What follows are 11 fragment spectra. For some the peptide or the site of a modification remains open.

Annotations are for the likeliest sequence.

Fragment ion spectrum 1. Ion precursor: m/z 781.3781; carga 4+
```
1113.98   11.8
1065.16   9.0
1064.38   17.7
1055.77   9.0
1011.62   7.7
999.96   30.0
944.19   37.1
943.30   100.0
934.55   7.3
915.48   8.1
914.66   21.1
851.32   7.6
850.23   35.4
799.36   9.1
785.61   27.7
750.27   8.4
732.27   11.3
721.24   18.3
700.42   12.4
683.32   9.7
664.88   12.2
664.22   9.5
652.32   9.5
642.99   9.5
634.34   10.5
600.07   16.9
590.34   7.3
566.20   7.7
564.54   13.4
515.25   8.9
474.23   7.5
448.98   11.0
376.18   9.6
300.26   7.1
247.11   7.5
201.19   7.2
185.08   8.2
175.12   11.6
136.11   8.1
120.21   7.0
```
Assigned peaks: 175.12: y1, 474.23: y4, 700.42: y6, 600.07: y11++, 721.24: y13++, 785.61: y14++, 850.23: y15++, 914.66: y16++, 943.30: y17++, 999.96: y18++, 1064.38: y19++, 1113.98: y20++, 750.27: b7, 683.32: y6-NH3, 1011.62: y9-NH3, 652.32: b7-H3PO4, 732.27: b7-H2O, 799.36: b8-H3PO4, 120.21: imm. F
Rank 1: TS[Phospho]PTPSVFVELGEEELEAVTARPEAVER
Confidence: tentative
Competing matches: TSPTPS[Phospho]VFVELGEEELEAVTARPEAVER, speculative; TSPT[Phospho]PSVFVELGEEELEAVTARPEAVER, speculative; T[Phospho]SPTPSVFVELGEEELEAVTARPEAVER, speculative
The doubt is over which residue is modified.
Observed mass: 3121.483 Da

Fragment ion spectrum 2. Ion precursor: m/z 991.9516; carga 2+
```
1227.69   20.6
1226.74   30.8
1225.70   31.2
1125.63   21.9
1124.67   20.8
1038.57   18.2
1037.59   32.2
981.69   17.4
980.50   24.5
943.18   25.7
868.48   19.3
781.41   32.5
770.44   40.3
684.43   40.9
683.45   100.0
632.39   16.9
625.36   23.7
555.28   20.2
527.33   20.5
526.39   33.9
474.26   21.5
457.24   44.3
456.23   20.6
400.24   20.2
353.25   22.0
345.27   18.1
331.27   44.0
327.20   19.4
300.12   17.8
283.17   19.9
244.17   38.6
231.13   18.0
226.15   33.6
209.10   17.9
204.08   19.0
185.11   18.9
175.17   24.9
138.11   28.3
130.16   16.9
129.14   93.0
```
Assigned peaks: 331.27: y3, 555.28: y5, 781.41: y7, 868.48: y8, 244.17: b2, 345.27: b3, 474.26: b4, 129.14: y1-H2O, 400.24: y4-H3PO4, 683.45: y7-H3PO4, 770.44: y8-H3PO4, 980.50: y10-H3PO4, 1037.59: y11-H3PO4, 1124.67: y12-H3PO4, 1225.70: y13-H3PO4, 226.15: b2-H2O, 327.20: b3-H2O, 456.23: b4-H2O, 632.39: a6, 457.24: b4-NH3 or y5-H3PO4, 943.18: parent-H3PO4++, 684.43: y7-H3PO4 M+1, 981.69: y10-H3PO4 M+1, 1038.57: y11-H3PO4 M+1
Rank 1: DKTESVTSGPLSPEGS[Phospho]PSK
Confidence: firm
Modifications: phosphorylation on S16
Molecular formula: C79H132N21O36P
Calculated monoisotopic mass: 1981.8881 Da
Precursor mass error: +0.3 ppm
Backbone bonds with an ion: 7 of 18
Observed mass: 1981.889 Da

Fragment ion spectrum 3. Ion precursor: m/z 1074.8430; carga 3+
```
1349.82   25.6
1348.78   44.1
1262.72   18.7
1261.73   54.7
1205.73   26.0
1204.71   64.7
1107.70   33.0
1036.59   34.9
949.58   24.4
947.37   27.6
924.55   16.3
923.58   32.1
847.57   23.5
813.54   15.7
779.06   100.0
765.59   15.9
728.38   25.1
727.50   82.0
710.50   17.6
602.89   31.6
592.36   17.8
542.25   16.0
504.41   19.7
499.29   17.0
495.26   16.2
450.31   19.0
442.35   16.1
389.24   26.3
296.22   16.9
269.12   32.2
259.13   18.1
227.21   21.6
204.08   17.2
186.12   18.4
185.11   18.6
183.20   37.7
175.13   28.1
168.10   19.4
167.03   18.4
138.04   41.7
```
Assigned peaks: -
Rank 1: no reliable match
Observed mass: 3221.507 Da

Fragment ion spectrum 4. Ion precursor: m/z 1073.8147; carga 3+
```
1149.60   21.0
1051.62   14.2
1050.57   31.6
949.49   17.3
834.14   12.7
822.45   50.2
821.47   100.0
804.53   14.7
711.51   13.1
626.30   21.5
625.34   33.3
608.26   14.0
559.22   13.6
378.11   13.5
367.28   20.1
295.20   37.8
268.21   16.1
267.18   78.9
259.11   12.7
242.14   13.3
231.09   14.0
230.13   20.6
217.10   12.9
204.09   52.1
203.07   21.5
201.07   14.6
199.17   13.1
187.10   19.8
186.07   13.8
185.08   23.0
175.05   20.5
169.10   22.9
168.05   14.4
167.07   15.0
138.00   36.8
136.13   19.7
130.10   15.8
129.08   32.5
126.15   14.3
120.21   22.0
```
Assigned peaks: -
Rank 1: no confident match
Observed mass: 3218.422 Da

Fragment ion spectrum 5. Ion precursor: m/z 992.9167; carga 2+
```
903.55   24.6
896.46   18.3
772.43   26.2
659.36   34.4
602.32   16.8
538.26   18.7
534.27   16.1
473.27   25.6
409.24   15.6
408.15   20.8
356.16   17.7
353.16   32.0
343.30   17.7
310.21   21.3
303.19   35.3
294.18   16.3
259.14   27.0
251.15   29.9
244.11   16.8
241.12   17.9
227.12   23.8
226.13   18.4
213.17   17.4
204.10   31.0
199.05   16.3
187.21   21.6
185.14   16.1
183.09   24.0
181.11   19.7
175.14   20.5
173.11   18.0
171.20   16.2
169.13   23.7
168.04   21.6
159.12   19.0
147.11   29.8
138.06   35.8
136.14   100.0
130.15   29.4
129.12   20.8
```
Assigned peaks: -
Rank 1: unassigned
Observed mass: 1983.819 Da

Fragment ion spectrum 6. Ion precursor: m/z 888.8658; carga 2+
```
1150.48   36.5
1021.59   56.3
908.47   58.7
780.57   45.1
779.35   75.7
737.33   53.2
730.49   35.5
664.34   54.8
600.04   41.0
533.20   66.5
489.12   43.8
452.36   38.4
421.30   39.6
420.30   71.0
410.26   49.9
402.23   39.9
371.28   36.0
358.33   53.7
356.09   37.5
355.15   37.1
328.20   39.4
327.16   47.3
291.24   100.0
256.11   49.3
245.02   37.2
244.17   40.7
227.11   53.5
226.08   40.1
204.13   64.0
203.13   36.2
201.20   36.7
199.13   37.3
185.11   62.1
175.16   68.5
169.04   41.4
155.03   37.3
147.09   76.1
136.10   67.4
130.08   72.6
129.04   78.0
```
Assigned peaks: 147.09: y1, 204.13: y2, 291.24: y3, 420.30: y4, 533.20: y5, 664.34: y6, 779.35: y7, 908.47: y8, 1021.59: y9, 1150.48: y10, 203.13: b2, 129.04: y1-H2O, 185.11: b2-H2O, 175.16: a2, 356.09: a3
Rank 1: TTT[Phospho]NEELEDMLESGK
Confidence: fair
Competing matches: TT[Phospho]TNEELEDMLESGK, speculative; T[Phospho]TTNEELEDMLESGK, speculative
The doubt is over which residue is modified.
Observed mass: 1775.717 Da

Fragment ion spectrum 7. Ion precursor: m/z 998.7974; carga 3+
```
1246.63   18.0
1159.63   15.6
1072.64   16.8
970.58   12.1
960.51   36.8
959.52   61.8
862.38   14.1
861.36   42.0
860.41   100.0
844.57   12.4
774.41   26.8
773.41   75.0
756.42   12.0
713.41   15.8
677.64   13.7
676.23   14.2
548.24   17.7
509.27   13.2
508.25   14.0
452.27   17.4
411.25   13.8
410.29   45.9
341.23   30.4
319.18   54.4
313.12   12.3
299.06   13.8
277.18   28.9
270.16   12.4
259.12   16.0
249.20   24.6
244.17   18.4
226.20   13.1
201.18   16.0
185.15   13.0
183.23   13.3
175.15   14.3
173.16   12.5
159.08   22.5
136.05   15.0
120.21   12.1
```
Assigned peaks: -
Rank 1: none found
Observed mass: 2993.370 Da

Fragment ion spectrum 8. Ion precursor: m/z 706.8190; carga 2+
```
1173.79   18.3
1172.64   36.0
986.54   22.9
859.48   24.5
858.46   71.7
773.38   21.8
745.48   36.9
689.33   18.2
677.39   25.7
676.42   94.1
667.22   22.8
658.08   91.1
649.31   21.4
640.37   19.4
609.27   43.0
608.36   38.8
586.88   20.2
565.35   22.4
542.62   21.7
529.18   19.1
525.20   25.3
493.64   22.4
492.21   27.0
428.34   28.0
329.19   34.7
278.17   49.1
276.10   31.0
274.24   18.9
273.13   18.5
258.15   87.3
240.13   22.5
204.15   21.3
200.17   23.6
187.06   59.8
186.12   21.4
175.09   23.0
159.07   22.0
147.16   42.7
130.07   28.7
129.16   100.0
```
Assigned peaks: 147.16: y1, 276.10: y2, 492.21: y4, 676.42: y6, 187.06: b2, 258.15: b3, 329.19: b4, 129.16: y1-H2O, 745.48: y7-H3PO4, 858.46: y8-H3PO4, 986.54: y9-H3PO4, 240.13: b3-H2O, 159.07: a2, 658.08: parent-H3PO4++, 677.39: y6 M+1, 859.48: y8-H3PO4 M+1
Rank 1: GEAAKLS[Phospho]PSSEEK
Confidence: good
Modifications: phosphorylation on S7
Molecular formula: C55H94N15O26P
Calculated monoisotopic mass: 1411.6232 Da
Precursor mass error: +0.2 ppm
Backbone bonds with an ion: 7 of 12
Observed mass: 1411.623 Da

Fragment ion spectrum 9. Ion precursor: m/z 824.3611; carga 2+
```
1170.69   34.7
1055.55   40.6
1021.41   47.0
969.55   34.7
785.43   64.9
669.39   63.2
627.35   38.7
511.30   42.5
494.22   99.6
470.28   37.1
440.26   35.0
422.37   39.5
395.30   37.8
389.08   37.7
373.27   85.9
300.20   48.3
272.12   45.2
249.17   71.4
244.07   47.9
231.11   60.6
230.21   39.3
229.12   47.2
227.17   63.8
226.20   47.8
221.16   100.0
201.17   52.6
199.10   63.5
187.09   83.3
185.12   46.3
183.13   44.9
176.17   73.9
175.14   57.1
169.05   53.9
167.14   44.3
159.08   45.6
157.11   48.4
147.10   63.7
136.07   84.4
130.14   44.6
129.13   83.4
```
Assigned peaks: 147.10: y1, 373.27: y3, 627.35: y5, 785.43: y7, 969.55: y9, 249.17: b2, 1021.41: b10, 129.13: y1-H2O, 231.11: b2-H2O, 221.16: a2
Rank 1: FTIDSDAISASS[Phospho]PEK
Confidence: good
Competing matches: FTIDSDAISAS[Phospho]SPEK, speculative
The doubt is over which residue is modified.
Modifications: phosphorylation on S12
Molecular formula: C67H107N16O30P
Calculated monoisotopic mass: 1646.7077 Da
Precursor mass error: -0.0 ppm
Backbone bonds with an ion: 6 of 14
Observed mass: 1646.708 Da

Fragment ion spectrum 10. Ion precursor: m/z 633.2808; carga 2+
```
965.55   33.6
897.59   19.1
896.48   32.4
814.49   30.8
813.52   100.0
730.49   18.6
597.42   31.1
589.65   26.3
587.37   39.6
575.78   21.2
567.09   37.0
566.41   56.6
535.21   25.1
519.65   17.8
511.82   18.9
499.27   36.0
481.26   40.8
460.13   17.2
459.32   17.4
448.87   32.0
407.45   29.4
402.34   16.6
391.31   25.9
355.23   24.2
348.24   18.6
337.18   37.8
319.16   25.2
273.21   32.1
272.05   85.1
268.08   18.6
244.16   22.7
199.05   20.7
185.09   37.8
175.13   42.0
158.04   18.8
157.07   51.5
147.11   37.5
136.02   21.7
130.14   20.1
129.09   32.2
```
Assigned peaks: 175.13: y1, 402.34: y3, 459.32: y4, 587.37: y5, 813.52: y7, 407.45: y7++, 185.09: b2, 272.05: b3, 896.48: y8-H3PO4, 448.87: y8-H3PO4++, 355.23: b4-H3PO4, 157.07: a2, 244.16: a3, 814.49: y7 M+1, 897.59: y8-H3PO4 M+1
Rank 1: SPST[Phospho]PEQGVQR
Confidence: good
Modifications: phosphorylation on T4
Molecular formula: C48H81N16O22P
Calculated monoisotopic mass: 1264.5449 Da
Precursor mass error: +1.7 ppm
Backbone bonds with an ion: 7 of 10
Observed mass: 1264.547 Da

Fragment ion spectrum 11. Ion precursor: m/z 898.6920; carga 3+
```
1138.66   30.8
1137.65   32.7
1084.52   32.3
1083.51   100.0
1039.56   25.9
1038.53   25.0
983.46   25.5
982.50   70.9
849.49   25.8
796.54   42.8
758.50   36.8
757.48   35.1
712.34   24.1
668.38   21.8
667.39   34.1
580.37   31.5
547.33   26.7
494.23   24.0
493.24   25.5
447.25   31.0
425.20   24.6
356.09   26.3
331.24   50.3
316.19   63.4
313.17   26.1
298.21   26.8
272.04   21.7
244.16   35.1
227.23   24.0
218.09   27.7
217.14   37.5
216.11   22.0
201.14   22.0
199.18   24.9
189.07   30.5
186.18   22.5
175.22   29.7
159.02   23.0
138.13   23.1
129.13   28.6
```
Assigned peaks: -
Rank 1: no reliable match
Observed mass: 2693.054 Da

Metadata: The sample material stems from Mus musculus. Spectra were acquired on Orbitrap Fusion Lumos. MS2 resolution: low (0.5 m/z tolerance).